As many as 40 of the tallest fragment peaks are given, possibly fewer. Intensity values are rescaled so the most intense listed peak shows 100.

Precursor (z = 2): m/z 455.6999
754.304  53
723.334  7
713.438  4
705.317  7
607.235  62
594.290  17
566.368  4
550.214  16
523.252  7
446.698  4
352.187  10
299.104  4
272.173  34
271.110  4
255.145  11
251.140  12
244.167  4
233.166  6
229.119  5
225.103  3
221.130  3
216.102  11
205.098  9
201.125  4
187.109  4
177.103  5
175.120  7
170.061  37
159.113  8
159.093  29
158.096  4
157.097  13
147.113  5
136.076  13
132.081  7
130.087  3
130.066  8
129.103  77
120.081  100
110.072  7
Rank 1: GVFGC(mmts)EPR
Posterior probability: 0.99
Elemental formula: C38H59N11O11S2
Intensity explained: 62%
Bonds covered: 5 of 7
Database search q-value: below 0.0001
From protein: Sec sixty-one protein homolog (SSH1, P38353)
Taxon: Saccharomyces cerevisiae
Residues whose order the peaks leave open: G1-V2, C5-E6
Fragment assignments:
754.304  53 (y6)
723.334  7 (?)
713.438  4 (?)
705.317  7 (?)
607.235  62 (y5)
594.290  17 (?)
566.368  4 (?)
550.214  16 (y4)
523.252  7 (?)
446.698  4 (precursor-H2O++)
352.187  10 (?)
299.104  4 (?)
272.173  34 (y2)
271.110  4 (?)
255.145  11 (y2-NH3)
251.140  12 (?)
244.167  4 (?)
233.166  6 (?)
229.119  5 (?)
225.103  3 (?)
221.130  3 (?)
216.102  11 (?)
205.098  9 (FG internal)
201.125  4 (?)
187.109  4 (?)
177.103  5 (FG-CO internal)
175.120  7 (y1)
170.061  37 (?)
159.113  8 (?)
159.093  29 (?)
158.096  4 (?)
157.097  13 (b2)
147.113  5 (?)
136.076  13 (?)
132.081  7 (?)
130.087  3 (?)
130.066  8 (?)
129.103  77 (a2)
120.081  100 (Imm-F)
110.072  7 (?)

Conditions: The sample originates from Saccharomyces cerevisiae. The sample: material: mitochondria; method: Orbitrap Exploris 480, DDA positive mode. The proteins had been digested by trypsin.